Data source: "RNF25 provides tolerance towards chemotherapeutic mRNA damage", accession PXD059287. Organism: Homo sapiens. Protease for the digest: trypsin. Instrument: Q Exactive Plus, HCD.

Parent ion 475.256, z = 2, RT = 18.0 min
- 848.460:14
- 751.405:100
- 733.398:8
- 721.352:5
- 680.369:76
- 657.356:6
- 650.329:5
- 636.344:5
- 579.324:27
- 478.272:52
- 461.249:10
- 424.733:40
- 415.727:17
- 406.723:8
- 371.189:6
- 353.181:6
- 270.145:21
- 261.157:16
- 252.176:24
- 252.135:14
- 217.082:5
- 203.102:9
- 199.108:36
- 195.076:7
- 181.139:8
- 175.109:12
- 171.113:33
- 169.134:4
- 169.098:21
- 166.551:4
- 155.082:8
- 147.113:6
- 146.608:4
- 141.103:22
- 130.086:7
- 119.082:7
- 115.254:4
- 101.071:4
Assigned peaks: y1 +R(+6.02) (181.139), y2 +A (252.176), y4 +PE (478.272), y5 +T (579.324), y6 +T (680.369), y7 +A (751.405), y8 +P (848.460), y8++ (424.733), b2 +TP (199.108), b3 +A (270.145), b4 +T (371.189), y4-NH3 (461.249), y7-H2O (733.398), y8-H2O++ (415.727), b3-H2O (252.135), b4-H2O (353.181), a2 (171.113), PA-CO internal (141.103), PA internal (169.098), TT-CO internal (175.109), TT internal (203.102)
Candidate: TPATTPEAR(+6.02)
Confidence in the match: 99%
Elemental formula: C33[13C]6H66N12O15 | Monoisotopic mass: 948.4972 Da | Intensity explained: 84% | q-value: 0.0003 | Species: Homo sapiens | Observed mass: 948.497 Da